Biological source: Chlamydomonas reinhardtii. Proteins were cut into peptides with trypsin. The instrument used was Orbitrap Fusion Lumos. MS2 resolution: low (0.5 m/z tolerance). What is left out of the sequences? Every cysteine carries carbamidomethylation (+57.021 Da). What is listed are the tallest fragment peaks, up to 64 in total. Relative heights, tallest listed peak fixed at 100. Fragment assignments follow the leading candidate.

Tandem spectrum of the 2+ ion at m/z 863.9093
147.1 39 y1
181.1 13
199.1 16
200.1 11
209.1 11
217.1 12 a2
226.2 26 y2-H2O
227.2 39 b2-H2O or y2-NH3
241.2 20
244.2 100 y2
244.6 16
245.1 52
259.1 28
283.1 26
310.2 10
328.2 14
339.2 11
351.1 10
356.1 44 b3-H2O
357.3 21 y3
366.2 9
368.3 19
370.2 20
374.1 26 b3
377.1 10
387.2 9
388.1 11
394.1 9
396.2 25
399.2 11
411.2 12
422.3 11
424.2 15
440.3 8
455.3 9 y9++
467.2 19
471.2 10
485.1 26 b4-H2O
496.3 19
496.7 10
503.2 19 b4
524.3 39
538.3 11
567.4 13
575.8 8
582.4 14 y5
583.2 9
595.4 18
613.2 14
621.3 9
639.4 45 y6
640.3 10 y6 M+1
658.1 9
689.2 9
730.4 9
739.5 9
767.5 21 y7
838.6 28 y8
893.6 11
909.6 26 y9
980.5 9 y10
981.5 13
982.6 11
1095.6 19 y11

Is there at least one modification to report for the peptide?
No, nothing to report.

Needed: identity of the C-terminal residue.
K, lysine.

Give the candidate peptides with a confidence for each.
EDEEEDAAAKGPQLPK, 99%

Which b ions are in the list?
b3 and b4.

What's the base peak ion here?
The ion y2 accounts for m/z 244.2: the last 2 residues (PK), charge 1+.

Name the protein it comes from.
Uncharacterized protein (CHLRE_03g167400v5, A0A2K3DWT8), residues 253 to 268.